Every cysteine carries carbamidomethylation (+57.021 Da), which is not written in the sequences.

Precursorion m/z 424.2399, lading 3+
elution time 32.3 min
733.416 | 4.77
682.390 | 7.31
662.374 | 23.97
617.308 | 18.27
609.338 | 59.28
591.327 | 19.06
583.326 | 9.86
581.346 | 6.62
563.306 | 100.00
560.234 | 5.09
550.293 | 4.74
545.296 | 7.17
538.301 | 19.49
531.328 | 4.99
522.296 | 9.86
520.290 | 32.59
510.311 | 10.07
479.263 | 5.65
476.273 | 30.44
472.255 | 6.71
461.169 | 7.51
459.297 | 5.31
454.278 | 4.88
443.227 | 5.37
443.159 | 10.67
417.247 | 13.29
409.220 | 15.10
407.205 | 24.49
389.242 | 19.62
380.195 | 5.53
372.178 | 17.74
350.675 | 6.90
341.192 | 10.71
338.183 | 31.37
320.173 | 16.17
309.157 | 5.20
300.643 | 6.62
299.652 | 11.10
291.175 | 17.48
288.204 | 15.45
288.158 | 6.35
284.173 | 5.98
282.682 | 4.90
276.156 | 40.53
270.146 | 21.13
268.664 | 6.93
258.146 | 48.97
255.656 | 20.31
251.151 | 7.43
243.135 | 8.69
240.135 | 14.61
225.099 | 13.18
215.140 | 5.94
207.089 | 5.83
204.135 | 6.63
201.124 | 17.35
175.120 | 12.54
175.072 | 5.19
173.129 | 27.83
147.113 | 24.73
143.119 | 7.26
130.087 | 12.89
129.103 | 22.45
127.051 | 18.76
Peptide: SLHSIAVSSIQ(+0.98)K
Est. probability: 99%
Formula: C55H95N15O19 | Mass error: +3.9 ppm | Explained intensity: 68% | Bond coverage: 9 of 11 | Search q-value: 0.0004 | Protein match: Gap junction alpha-8 protein (GJA8, P48165) | Position in protein: 251-262 | Taxon: Homo sapiens | Neutral mass: 1269.698 Da | Stretches of unproven order: S1-L2, S4-I5
What each peak is: 563.306 y(5) | 609.338 b(6) | 258.146 y(2)-H2O | 276.156 y(2) | 520.290 b(5)-H2O | 338.183 b(3) | 476.273 y(4) | 173.129 a(2) | 147.113 y(1) | 407.205 b(4)-H2O | 662.374 y(6) | 129.103 y(1)-H2O | 270.146 int. SSI-H2O | 389.242 y(3) | 538.301 b(5) | 591.327 b(6)-H2O | 201.124 b(2) | 320.173 b(3)-H2O | 409.220 int. HSIA | 225.099 int. HS | 130.087 y(1)-NH3 | 243.135 int. IQ(+0.98) | 251.151 int. LH | 545.296 y(5)-H2O | 581.346 a(6) | 288.158 int. SSI | 215.140 int. IQ(+0.98)-CO | 207.089 int. HS-H2O | 175.072 int. SS | 733.416 y(7)

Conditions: The sample was obtained from Homo sapiens. Sample details: material: lens fiber cells; extract: urea-insoluble fraction; lens region: outer nucleus. Proteins were proteolysed with trypsin. Spectra were recorded on Q Exactive using HCD fragmentation.